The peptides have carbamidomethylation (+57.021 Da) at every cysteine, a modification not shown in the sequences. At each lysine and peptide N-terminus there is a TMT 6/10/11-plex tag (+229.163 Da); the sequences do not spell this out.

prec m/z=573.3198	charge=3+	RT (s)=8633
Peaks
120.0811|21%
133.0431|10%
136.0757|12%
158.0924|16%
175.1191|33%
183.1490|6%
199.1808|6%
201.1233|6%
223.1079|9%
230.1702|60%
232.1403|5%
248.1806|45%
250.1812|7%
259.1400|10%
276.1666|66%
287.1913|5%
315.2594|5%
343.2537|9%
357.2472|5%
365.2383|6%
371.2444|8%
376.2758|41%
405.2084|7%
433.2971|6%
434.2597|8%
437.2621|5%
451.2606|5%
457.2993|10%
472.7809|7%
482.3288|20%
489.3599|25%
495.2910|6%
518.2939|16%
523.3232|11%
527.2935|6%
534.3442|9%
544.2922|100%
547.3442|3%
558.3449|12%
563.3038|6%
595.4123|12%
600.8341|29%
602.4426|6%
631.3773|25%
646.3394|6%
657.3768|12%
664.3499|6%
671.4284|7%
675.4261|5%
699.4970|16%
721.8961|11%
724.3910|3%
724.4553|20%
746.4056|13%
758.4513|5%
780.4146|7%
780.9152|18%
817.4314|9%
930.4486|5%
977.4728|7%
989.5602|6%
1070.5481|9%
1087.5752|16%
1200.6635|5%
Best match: LRLECADLLETR
Confidence: near certain
PTMs: only the fixed ones
Calculated mass: 1716.9395 Da
Precursor mass error: -1.1 ppm
Cleavages seen: 10 of 11
Taxon: Homo sapiens
Order not fixed by the main ion series: L3-E4
Assignments: 544.2922 = b7++, 276.1666 = y2, 230.1702 = cleaved tag, 175.1191 = y1, 600.8341 = b8++, 631.3773 = y5, 724.4553 = b4-NH3, 482.3288 = b2-NH3, 518.2939 = y4, 158.0924 = y1-NH3, 1087.5752 = b7, 746.4056 = y6, 657.3768 = b9++, 595.4123 = b3-NH3, 721.8961 = b10++, 133.0431 = immonium C(cam), 259.1400 = y2-NH3, 343.2537 = b1, 1070.5481 = b7-NH3, 371.2444 = b4++, 977.4728 = y8, 250.1812 = b2++, 405.2084 = y3, 1200.6635 = b8, 451.2606 = b5++, 315.2594 = a1

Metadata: Taxon: Homo sapiens. Sample conditions: material: lung tissue; clinical group: never-smoker lung adenocarcinoma without EGFR or ALK alteration; extract: tryptic peptides, high-pH reversed-phase fraction, global proteome; fraction: 19. Proteins were subjected to digestion with trypsin. Data were collected with HCD fragmentation on Q Exactive.